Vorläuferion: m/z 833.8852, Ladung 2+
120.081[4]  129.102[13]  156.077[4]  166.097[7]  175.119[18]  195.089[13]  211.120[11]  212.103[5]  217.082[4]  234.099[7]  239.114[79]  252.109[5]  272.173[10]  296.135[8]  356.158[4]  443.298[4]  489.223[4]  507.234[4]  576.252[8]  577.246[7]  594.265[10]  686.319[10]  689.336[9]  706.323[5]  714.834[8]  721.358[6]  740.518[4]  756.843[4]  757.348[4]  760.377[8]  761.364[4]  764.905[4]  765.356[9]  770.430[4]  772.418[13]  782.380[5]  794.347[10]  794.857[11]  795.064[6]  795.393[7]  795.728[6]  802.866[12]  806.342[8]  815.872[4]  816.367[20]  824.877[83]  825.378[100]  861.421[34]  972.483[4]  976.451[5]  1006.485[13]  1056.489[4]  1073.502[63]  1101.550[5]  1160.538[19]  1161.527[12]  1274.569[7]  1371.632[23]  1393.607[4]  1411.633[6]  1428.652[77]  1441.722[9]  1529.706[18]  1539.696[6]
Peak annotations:
y1: 175.12
y6: 689.34
y7: 760.38
y8: 861.42
y9: 976.45
y10: 1073.50
y11: 1160.54
y12: 1274.57
y13: 1371.63
y13 2+: 686.32
y14: 1428.65
y14 2+: 714.83
y15: 1529.71
y15 2+: 765.36
b2: 239.11
b3: 296.14
b5: 507.23
b6: 594.27
b8: 806.34
y10-NH3: 1056.49
y14-NH3: 1411.63
y14-NH3 2+: 706.32
y15-NH3 2+: 756.84
b5-H2O: 489.22
b6-H2O: 576.25
a2: 211.12
precursor-H2O 2+: 824.88
precursor-NH3 2+: 825.38
int PN: 212.10
int DT: 217.08
int GPNS: 356.16
imm. F: 120.08
y15-NH3 2+ isotope: 757.35
Top hit: HTGPNSPDTAND[Dehydrated]GFVR - 0.85
Modified residues: dehydration on D12 | Formula: C70H103N23O25 | Explained intensity: 73% | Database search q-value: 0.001 | Order not shown by the fragments: N11-V15

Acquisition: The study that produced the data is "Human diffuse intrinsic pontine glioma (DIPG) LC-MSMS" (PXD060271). Species sampled: Homo sapiens. Sample conditions: material: cells; extract: anti-Flag immunoprecipitation. Proteins were cut into peptides with trypsin. Data were collected with HCD fragmentation on Q Exactive HF.